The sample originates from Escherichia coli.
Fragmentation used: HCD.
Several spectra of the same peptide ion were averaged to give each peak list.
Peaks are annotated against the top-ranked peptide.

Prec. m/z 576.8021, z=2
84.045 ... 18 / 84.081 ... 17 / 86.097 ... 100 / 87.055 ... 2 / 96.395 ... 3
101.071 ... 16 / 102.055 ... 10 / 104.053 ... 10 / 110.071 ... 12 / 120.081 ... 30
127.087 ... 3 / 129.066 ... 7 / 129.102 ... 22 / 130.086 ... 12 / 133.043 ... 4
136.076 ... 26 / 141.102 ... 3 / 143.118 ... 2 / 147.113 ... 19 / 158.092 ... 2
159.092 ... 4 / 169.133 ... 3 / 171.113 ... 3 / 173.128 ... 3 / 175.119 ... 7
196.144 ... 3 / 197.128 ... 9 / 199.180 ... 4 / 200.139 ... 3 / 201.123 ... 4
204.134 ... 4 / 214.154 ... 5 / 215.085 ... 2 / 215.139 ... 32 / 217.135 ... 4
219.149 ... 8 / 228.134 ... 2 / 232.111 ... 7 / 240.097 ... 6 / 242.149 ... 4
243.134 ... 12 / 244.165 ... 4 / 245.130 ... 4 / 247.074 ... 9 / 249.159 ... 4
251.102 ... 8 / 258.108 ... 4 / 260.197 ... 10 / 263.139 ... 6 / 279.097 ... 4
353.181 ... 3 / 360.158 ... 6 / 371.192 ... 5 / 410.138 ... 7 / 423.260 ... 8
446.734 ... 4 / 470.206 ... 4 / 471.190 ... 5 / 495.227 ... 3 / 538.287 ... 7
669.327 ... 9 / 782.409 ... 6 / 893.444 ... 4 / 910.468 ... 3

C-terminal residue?
Lysine, i.e. K.

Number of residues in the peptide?
9 residues long.

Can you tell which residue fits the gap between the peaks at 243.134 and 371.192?
A difference of 128.058 is observed; it matches glutamine (Q), residue mass 128.059.

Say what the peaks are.
| m/z | ion |
|---|---|
| 84.045 | immonium E-H2O |
| 84.081 | immonium K-NH3 |
| 86.097 | immonium L/I |
| 101.071 | immonium Q |
| 102.055 | immonium E |
| 104.053 | immonium M |
| 129.102 | y1-H2O |
| 130.086 | y1-NH3 |
| 136.076 | immonium Y |
| 147.113 | y1 |
| 214.154 | int(QI-CO) |
| 215.139 | a2 |
| 217.135 | int(IM-CO) |
| 240.097 | int(EQ-H2O) |
| 242.149 | int(QI) |
| 243.134 | b2 |
| 245.130 | int(IM) |
| 247.074 | int(MD) |
| 251.102 | int(DY-CO) |
| 258.108 | int(EQ) |
| 260.197 | y2 |
| 279.097 | int(DY) |
| 353.181 | b3-H2O |
| 360.158 | int(IMD) |
| 371.192 | b3 |
| 410.138 | int(MDY) |
| 423.260 | y3 |
| 446.734 | y7-H2O 2+ |
| 538.287 | y4 |
| 669.327 | y5 |
| 782.409 | y6 |
| 893.444 | y7-NH3 |
| 910.468 | y7 |

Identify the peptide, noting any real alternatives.
LEQIMDYLK (prob. 0.99)